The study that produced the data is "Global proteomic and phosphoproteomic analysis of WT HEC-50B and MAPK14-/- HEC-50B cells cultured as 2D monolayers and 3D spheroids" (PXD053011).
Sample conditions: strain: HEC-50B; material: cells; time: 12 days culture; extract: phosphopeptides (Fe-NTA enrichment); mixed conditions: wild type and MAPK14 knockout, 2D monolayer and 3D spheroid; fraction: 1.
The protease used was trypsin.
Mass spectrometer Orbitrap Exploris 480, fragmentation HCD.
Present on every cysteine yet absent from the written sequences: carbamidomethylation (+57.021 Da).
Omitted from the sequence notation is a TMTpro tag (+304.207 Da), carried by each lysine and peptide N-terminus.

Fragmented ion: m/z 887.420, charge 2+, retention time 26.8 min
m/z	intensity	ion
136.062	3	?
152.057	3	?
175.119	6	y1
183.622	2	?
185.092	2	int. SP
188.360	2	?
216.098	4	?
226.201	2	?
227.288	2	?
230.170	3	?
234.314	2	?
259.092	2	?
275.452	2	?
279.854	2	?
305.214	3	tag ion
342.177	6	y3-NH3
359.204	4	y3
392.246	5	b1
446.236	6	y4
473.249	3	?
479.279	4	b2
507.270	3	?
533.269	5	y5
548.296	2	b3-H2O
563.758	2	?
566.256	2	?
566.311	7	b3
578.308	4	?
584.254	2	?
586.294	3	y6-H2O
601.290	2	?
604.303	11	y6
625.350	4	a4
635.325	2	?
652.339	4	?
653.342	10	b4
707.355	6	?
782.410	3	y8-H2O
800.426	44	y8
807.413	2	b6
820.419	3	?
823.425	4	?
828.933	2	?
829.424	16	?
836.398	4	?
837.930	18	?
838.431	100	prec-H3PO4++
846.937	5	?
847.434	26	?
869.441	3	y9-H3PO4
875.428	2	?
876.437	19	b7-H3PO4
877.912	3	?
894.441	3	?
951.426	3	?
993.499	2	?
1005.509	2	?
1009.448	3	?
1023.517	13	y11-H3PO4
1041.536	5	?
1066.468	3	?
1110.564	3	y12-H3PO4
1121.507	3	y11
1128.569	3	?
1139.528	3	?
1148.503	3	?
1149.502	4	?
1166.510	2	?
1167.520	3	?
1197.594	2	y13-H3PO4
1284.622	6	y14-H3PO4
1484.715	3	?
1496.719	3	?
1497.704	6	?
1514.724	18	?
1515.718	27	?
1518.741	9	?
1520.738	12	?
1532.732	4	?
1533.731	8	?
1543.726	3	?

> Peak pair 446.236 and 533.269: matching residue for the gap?
The step is 87.033; serine (S) has residue mass 87.032 and matches it.

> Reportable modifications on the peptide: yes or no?
Yes. The peptide carries the following: phosphorylation on S7.

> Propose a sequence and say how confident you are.
SSSSPGS[Phospho]PVASSPSR [very strong]

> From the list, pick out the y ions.
y1, y3, y4, y5, y6, y8 and y11.

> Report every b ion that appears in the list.
b1, b2, b3, b4 and b6.

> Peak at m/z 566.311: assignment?
The peak at m/z 566.311 is assigned to b3, which represents the first 3 residues (SSS), charge 1+.

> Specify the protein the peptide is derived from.
Golgi-specific brefeldin A-resistance guanine nucleotide exchange factor 1 (GBF1, Q92538), residues 1779 to 1793.